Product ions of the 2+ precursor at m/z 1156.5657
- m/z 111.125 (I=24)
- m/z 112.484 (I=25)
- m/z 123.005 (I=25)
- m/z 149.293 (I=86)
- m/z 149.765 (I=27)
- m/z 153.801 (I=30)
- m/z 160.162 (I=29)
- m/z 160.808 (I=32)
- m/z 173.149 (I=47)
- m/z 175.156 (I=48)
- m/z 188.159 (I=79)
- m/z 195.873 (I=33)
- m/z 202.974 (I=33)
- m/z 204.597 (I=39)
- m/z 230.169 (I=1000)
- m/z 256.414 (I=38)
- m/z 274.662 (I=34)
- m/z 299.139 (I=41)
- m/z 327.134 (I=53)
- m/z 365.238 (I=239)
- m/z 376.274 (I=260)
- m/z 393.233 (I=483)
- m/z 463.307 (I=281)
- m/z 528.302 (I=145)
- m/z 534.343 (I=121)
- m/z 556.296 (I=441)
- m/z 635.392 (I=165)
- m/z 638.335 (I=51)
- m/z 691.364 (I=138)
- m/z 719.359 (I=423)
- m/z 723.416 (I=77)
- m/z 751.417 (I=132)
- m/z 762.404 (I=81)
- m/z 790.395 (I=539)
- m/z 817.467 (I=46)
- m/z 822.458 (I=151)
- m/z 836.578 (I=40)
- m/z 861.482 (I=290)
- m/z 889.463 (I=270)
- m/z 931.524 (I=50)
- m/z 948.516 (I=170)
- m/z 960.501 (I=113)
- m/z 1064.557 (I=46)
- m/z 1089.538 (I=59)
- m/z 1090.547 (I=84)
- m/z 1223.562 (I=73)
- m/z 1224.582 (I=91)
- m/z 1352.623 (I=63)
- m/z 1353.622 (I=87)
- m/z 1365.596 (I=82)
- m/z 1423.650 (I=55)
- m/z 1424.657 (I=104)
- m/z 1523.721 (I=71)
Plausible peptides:
1) [TMT6plex]-YYYAVAEC[Carbamidomethyl]DSPETASK[TMT6plex]	99%
Theoretical neutral mass: 2311.1084 Da
Precursor mass error: +3.6 ppm
Bonds covered: 13 of 15
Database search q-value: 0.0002
Source protein: ESF1 homolog (Esf1, Q3V1V3)
Residues: 427-442
Protein's organism: Mus musculus
Stretches of unproven order: C8-D9, P11-E12
Labelled peaks: 230.169 = whole tag, 790.395 = b4, 393.233 = b1, 556.296 = b2, 719.359 = b3, 861.482 = y6, 463.307 = y2, 889.463 = b5, 376.274 = y1, 365.238 = a1, 948.516 = y7, 635.392 = y4, 528.302 = a2, 691.364 = a3, 534.343 = y3, 960.501 = b6, 1353.622 = y10 13C, 762.404 = a4, 1352.623 = y10, 1089.538 = b7, 1423.650 = y11, 327.134 = internal YY, 299.139 = internal YY-CO

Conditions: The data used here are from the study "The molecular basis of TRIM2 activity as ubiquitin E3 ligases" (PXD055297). Organisms in this study: Homo sapiens and Mus musculus. Sample details: method: TMT isobaric labelling, high pH reversed-phase fractionation, nanoLC-MS/MS DDA; fraction: fraction 10. Digest: trypsin. Ions fragmented via HCD.